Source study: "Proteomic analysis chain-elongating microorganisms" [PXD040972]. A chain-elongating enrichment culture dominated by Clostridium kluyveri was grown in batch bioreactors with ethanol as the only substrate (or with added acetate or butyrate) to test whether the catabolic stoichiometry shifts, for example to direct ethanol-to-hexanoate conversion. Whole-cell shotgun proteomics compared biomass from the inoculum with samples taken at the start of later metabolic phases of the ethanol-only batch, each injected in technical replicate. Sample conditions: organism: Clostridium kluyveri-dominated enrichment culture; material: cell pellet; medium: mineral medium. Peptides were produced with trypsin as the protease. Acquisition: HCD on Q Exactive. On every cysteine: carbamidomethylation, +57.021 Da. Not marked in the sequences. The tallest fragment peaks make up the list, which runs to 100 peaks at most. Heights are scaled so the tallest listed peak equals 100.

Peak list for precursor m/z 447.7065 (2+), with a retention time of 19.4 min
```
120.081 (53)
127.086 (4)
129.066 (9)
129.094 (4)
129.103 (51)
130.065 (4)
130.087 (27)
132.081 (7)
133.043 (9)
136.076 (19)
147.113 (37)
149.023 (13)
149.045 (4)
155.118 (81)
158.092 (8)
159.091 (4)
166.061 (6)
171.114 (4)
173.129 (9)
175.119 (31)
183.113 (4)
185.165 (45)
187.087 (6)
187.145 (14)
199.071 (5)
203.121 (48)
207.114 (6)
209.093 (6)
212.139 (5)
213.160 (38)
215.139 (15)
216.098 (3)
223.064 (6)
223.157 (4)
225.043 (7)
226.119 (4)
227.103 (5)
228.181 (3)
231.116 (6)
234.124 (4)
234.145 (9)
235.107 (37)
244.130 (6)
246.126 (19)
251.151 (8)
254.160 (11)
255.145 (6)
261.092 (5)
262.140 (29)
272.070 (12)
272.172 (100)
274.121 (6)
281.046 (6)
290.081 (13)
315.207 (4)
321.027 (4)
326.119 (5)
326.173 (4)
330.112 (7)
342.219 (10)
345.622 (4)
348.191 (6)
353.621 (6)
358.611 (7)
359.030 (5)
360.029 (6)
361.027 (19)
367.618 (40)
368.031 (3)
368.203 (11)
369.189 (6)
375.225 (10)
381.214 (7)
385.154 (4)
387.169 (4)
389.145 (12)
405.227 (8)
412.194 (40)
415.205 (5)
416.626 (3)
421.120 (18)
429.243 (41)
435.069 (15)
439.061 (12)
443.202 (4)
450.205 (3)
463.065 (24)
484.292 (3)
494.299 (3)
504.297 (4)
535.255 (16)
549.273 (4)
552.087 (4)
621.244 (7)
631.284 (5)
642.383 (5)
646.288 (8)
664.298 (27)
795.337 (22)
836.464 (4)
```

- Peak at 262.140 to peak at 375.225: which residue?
  The observed gap, 113.085, agrees with the residue mass of leucine or isoleucine (L/I), 113.084.

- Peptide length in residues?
  The peptide has 7 residues.

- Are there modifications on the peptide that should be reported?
  Negative.

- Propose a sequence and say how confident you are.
  1) VMECIDK | 0.99

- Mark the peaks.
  {"147.113": "y(1)", "262.140": "y(2)", "375.225": "y(3)", "535.255": "y(4)", "664.298": "y(5)", "795.337": "y(6)", "231.116": "b(2)", "129.103": "y(1)-H2O", "130.087": "y(1)-NH3", "244.130": "y(2)-H2O", "646.288": "y(5)-H2O", "203.121": "a(2)", "133.043": "C(cam) immonium"}

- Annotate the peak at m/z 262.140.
  The identity of the m/z 262.140 peak is y(2): the last 2 residues (DK), charge 1+.

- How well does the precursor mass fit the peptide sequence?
  Calc. m/z 447.7066, error -0.3 ppm.

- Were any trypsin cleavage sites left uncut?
  No missed sites.